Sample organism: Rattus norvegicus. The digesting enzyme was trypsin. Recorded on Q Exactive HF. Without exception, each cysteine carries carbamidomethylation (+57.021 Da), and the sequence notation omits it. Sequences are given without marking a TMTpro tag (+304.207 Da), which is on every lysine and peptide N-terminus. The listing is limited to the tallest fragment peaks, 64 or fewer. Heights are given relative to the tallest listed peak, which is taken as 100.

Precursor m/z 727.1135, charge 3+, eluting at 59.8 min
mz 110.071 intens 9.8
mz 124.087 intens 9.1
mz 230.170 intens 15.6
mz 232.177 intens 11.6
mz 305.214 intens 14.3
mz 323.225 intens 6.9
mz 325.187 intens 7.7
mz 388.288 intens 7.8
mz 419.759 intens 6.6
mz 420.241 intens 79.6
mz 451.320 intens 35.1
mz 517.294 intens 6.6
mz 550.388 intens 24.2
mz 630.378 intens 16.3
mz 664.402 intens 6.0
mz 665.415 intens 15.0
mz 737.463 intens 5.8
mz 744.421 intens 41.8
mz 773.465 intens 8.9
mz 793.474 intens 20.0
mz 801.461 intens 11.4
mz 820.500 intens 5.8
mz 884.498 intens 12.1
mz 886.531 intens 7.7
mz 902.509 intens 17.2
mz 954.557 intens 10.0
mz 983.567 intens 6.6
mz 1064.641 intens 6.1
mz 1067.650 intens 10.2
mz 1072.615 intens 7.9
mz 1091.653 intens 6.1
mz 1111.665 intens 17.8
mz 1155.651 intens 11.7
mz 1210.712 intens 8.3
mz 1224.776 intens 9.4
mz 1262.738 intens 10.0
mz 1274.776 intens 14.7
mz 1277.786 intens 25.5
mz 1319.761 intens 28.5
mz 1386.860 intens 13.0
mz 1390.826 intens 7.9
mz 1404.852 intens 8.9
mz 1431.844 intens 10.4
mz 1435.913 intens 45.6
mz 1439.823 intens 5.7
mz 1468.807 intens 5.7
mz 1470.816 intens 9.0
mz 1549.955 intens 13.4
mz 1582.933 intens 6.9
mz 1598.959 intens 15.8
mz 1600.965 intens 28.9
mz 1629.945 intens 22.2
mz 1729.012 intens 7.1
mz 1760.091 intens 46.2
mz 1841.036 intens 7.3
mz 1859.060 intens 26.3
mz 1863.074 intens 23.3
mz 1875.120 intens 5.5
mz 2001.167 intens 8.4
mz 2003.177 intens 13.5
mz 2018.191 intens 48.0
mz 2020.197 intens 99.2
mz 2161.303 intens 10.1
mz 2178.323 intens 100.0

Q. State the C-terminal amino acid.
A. Lysine, written K.

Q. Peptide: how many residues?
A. Residue count: 11.

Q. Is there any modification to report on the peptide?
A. No modifications to list.

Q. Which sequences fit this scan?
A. DPLNPIKQDVK
How sure: 99%

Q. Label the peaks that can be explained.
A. 305.214 (cleaved tag) | 325.187 (internal-PLN) | 420.241 (b(1)) | 451.320 (y(1)) | 517.294 (b(2)) | 550.388 (y(2)) | 630.378 (b(3)) | 665.415 (y(3)) | 744.421 (b(4)) | 793.474 (y(4)) | 886.531 (internal-PIKQD) | 954.557 (b(6)) | 1386.860 (b(7)) | 1435.913 (y(7)) | 1549.955 (y(8)) | 1629.945 (b(9)) | 1729.012 (b(10)) | 1760.091 (y(10))